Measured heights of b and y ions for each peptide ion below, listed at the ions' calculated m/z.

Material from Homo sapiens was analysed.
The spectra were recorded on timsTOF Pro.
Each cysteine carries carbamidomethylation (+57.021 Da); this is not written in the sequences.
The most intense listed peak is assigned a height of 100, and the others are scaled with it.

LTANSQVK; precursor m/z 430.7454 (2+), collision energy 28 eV
ion 215.139: 75 b2
ion 461.272: 47 y4
ion 575.315: 54 y5
ion 615.310: 56 b6
ion 646.352: 50 y6
ion 747.400: 100 y7

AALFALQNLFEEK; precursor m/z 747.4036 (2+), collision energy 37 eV
ion 403.234: 70 b4
ion 552.266: 72 y4
ion 665.350: 100 y5
ion 779.393: 73 y6
ion 829.457: 49 b8
ion 907.452: 86 y7
ion 1020.536: 17 y8
ion 1091.573: 63 y9
ion 1238.642: 66 y10
ion 1351.726: 34 y11

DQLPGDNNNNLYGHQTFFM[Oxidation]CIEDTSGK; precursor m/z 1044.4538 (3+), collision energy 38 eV
ion 244.093: 54 b2
ion 357.177: 100 b3
ion 636.284: 44 y6
ion 964.930: 85 b17++
ion 1056.434: 62 y9
ion 1253.542: 73 y21++
ion 1388.092: 40 y24++

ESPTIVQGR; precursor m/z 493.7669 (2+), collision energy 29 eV
ion 360.199: 70 y3
ion 415.182: 69 b4
ion 459.267: 100 y4
ion 572.352: 43 y5
ion 673.399: 91 y6
ion 770.452: 89 y7
ion 857.484: 54 y8

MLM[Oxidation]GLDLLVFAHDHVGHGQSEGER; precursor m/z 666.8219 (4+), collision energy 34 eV
ion 392.167: 35 b3
ion 577.258: 52 y5
ion 596.776: 100 y11++
ion 654.290: 90 y12++
ion 677.300: 67 b6
ion 705.316: 48 y6
ion 722.819: 57 y13++
ion 762.338: 92 y7
ion 790.384: 6 b7
ion 881.406: 62 y16++
ion 899.397: 33 y8
ion 937.948: 73 y17++
ion 956.418: 75 y9
ion 1052.004: 15 y19++
ion 1055.486: 54 y10
ion 1192.545: 21 y11
ion 1307.572: 49 y12

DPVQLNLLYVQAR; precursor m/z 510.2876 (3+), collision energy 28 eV
ion 312.155: 24 b3
ion 374.215: 41 y3
ion 440.214: 49 b4
ion 473.283: 92 y4
ion 553.298: 36 b5
ion 636.346: 100 y5
ion 667.341: 82 b6
ion 749.430: 42 y6
ion 780.425: 60 b7

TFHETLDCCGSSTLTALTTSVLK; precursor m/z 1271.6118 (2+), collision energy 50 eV
ion 616.273: 100 b5
ion 729.357: 87 b6
ion 832.514: 94 y8
ion 844.384: 32 b7
ion 933.562: 85 y9
ion 1378.779: 80 y14

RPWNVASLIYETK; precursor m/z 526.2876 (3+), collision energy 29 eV
ion 248.160: 78 y2
ion 254.161: 87 b2
ion 377.203: 55 y3
ion 440.240: 47 b3
ion 540.266: 100 y4
ion 554.283: 46 b4
ion 653.350: 88 y5
ion 653.352: 56 b5
ion 665.351: 63 b11++
ion 724.389: 41 b6
ion 766.435: 14 y6
ion 811.421: 36 b7
ion 853.467: 18 y7
ion 924.504: 33 y8
ion 924.505: 54 b8

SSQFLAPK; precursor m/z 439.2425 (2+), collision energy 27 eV
ion 244.166: 57 y2
ion 315.203: 19 y3
ion 575.355: 100 y5
ion 703.414: 62 y6
ion 790.446: 37 y7